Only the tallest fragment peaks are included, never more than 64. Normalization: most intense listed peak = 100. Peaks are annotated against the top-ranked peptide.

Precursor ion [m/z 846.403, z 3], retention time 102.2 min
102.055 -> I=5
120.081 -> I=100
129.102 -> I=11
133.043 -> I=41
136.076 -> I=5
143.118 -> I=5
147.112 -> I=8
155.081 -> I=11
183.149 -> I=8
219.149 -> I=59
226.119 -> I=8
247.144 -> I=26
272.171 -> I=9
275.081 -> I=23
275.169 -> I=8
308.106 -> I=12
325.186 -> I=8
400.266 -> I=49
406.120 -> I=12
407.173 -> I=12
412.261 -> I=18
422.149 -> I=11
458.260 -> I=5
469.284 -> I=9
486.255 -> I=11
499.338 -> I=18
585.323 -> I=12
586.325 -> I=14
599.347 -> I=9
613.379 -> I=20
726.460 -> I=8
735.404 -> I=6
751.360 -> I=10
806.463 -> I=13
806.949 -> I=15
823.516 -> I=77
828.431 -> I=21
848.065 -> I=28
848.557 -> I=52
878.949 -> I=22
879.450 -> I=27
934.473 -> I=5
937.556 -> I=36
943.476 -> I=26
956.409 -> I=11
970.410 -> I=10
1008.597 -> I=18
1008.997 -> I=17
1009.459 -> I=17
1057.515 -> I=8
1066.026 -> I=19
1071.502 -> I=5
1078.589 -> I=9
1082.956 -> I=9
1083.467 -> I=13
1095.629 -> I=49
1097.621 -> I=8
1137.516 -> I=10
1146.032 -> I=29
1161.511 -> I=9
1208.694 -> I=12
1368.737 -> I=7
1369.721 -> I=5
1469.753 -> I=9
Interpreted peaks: 147.112 = y1, 400.266 = y3, 499.338 = y4, 613.379 = y5, 726.460 = y6, 823.516 = y7, 412.261 = y7^2, 937.556 = y8, 469.284 = y8^2, 1008.597 = y9, 1095.629 = y10, 1368.737 = y12, 735.404 = y13^2, 828.431 = y15^2, 878.949 = y16^2, 943.476 = y17^2, 1008.997 = y18^2, 1066.026 = y19^2, 1146.032 = y20^2, 247.144 = b2, 407.173 = b3, 129.102 = y1-18, 1078.589 = y10-17, 934.473 = y17-18^2, 1057.515 = y19-17^2, 1137.516 = y20-17^2, 219.149 = a2, 275.081 = internal C(cam)N, 308.106 = internal FC(cam), 325.186 = internal NPL, 406.120 = internal C(cam)NM, 422.149 = internal FC(cam)N, 102.055 = imm. E, 120.081 = imm. F, 133.043 = imm. C(cam), 879.450 = y16^2+i
Ranked matches:
- VFC(cam)NMETGETC(cam)ISANPLNVPRK [very strong]
Calculated mass: 2536.1872 Da
Share of listed intensity explained: 72%
Protein match: Collagen alpha-1(III) chain (COL3A1, P02461)
Taxon: Homo sapiens

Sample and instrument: Material from Homo sapiens was analysed. Experimental condition: material: cultured cells; method: SILAC triplex (light, medium, heavy), Q Exactive HCD DDA; mixed cell types: embryonic stem cells, embryonic stem cell-derived MSC, bone marrow-derived MSC; extract: nuclear protein fraction; fraction: 6. Peptides were generated by digestion with trypsin. The experiment used HCD for fragmentation.